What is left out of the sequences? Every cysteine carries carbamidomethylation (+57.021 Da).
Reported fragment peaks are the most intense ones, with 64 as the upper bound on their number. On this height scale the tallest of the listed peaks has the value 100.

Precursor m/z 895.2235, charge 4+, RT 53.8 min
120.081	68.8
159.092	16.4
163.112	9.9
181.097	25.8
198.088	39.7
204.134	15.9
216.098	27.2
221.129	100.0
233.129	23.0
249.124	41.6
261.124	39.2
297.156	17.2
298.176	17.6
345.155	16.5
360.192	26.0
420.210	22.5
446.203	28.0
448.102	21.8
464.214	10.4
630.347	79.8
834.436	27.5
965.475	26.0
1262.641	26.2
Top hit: TFNTVPYVVGLNKHEFGWILPTVMGFPLSEGK
Match probability: 90%
Other candidates: none
Mods: none | Chemical formula: C170H253N39O44S | Calculated monoisotopic mass: 3576.8479 Da | Mass error: +4.7 ppm | Explained intensity: 90% | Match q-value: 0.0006 | Protein match: Carboxylic ester hydrolase (LOC100050685, A0A9L0SFT5) | Taxon: Equus caballus
Annotation: immonium F (120.081), immonium W (159.092), int(NT-18) (198.088), y2 (204.134), int(NT) (216.098), a2 (221.129), int(PY-28) (233.129), b2 (249.124), int(PY) (261.124), int(TVP) (298.176), b3-18 (345.155), int(VPY) (360.192), y4 (420.210), b4-18 (446.203), b4 (464.214), y6 (630.347), y8 (834.436), y9 (965.475), y12 (1262.641)

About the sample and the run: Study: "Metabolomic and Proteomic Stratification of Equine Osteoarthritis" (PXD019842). The sample material stems from Equus caballus. Conditions of this sample: material: synovial fluid; extract: native (no depletion). Digestion protease: trypsin. Source instrument: Q Exactive.